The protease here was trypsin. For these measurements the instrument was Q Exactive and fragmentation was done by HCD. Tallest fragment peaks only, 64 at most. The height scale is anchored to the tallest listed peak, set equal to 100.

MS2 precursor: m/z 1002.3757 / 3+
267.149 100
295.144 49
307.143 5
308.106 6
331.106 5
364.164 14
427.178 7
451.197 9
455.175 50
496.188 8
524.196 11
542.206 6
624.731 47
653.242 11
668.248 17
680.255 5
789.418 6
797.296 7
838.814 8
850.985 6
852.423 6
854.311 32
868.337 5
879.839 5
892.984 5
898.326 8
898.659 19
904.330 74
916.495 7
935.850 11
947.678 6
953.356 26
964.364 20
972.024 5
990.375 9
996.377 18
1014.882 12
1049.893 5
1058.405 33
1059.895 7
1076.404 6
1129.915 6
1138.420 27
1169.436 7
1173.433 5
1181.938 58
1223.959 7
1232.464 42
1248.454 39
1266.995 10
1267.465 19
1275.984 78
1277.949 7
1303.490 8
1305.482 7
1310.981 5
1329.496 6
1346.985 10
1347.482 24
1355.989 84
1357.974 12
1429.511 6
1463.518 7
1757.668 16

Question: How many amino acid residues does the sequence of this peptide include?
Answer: 26 amino acid residues.

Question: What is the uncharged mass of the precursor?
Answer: First m/z − 1.00728, then × 3: 3004.105 Da.

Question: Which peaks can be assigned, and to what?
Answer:
  267.149 a2
  295.144 b2
  307.143 y2
  308.106 internal FC(cam)
  364.164 y3
  427.178 a3
  455.175 b3
  496.188 y9++
  524.196 y4
  542.206 b4
  624.731 y11++
  668.248 y6
  797.296 y7
  838.814 y15++
  850.985 y23+++
  854.311 y8
  904.330 y24+++
  935.850 y16++
  953.356 y25+++
  964.364 y17++
  996.377 precursor-H2O+++
  1014.882 y18++
  1049.893 y19-NH3++
  1058.405 y19++
  1076.404 b18++
  1129.915 y20-NH3++
  1138.420 y20++
  1169.436 b20++
  1181.938 y21++
  1232.464 y22++
  1248.454 y11
  1267.465 y23-NH3++
  1275.984 y23++
  1329.496 b11
  1346.985 y24-H2O++
  1347.482 y24-NH3++
  1355.989 y24++
  1429.511 y25++
  1757.668 b15

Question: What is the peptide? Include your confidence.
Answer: FFC(cam)STSC(cam)STGH(cam)ANNEPC(cam)HGEGSC(cam)GC(cam)K
Confidence: 0.85